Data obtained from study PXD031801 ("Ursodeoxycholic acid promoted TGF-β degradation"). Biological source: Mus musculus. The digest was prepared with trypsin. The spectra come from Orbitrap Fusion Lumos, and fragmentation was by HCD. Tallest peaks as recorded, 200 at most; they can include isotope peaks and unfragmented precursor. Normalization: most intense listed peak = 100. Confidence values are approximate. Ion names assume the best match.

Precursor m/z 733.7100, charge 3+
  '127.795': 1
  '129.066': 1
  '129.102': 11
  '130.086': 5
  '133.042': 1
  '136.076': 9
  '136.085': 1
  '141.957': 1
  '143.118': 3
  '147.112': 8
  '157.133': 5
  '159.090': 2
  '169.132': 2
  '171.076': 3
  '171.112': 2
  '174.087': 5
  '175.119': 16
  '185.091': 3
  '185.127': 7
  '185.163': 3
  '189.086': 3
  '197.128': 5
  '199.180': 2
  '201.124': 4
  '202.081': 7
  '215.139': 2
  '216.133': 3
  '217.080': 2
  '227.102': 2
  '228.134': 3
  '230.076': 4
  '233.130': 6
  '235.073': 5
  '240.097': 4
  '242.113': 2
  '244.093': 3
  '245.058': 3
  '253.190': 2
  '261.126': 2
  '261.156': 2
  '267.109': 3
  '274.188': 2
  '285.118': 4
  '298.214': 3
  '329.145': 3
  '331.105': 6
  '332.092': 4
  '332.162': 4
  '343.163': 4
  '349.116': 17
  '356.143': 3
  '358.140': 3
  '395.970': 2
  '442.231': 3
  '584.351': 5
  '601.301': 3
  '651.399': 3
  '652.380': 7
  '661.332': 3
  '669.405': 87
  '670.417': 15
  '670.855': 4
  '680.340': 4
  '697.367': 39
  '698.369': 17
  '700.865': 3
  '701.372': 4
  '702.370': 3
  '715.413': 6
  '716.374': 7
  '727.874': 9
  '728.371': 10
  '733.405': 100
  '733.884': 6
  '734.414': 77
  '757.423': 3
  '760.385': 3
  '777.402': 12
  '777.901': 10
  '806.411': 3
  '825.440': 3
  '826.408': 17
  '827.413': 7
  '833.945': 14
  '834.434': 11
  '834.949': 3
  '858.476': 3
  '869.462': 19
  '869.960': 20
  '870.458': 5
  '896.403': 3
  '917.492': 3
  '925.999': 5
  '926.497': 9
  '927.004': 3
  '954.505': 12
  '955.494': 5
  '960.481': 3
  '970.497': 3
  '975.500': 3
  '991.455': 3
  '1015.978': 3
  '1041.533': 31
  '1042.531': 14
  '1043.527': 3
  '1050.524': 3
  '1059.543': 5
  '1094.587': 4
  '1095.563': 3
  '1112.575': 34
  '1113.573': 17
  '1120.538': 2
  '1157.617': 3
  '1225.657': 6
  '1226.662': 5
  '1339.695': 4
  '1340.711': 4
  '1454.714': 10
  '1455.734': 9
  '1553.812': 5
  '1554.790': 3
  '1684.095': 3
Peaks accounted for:
y_1 +R: 175.12
y_2 +V: 274.19
y_5 +PYY: 697.37
y_6 +E: 826.41
y_7 +K: 954.51
y_8 +S: 1041.53
y_9 +A: 1112.58
y_10 +L: 1225.66
y_11 +N: 1339.70
y_12 +D: 1454.71
y_12^2+: 727.87
y_13 +V: 1553.81
y_13^2+: 777.40
y_14^2+ +L: 833.95
y_15^2+ +A: 869.46
y_16^2+ +I: 926.00
b_2 +NS: 202.08
b_3 +M[Oxidation]: 349.12
y_5-17: 680.34
y_9-17: 1095.56
y_14-17^2+: 825.44
y_16-17^2+: 917.49
b_3-64: 285.12
b_3-18: 331.11
b_3-17: 332.09
b_7-17: 728.37
b_11-64: 1094.59
a_2: 174.09
int IA-28: 157.13
int IA: 185.13
int SK: 216.13
int EP: 227.10
int NL: 228.13
int DN: 230.08
int M[Oxidation]I-28: 233.13
int SM[Oxidation]: 235.07
int M[Oxidation]I: 261.13
int IAL: 298.21
int VDN: 329.15
int M[Oxidation]IA: 332.16
int DNL: 343.16
int LVDN: 442.23
immonium Y: 136.08
y_5 M+1: 698.37
y_13^2+ M+1: 777.90
y_6 M+1: 827.41
y_15^2+ M+1: 869.96
y_15^2+ M+2: 870.46
y_16^2+ M+1: 926.50
y_16^2+ M+2: 927.00
y_8 M+1: 1042.53
y_8 M+2: 1043.53
y_9 M+1: 1113.57
y_10 M+1: 1226.66
Hits:
#1 NSM[Oxidation]IALVDNLASKEPYYVR, near certain, 99%
Mods: oxidation on M3 | Molecular formula: C97H155N25O31S | Backbone bonds with an ion: 15 of 18 | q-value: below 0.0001 | Protein match: Unconventional myosin-Id (Myo1d, Q5SYD0) | Position in protein: 570-588 | Species: Mus musculus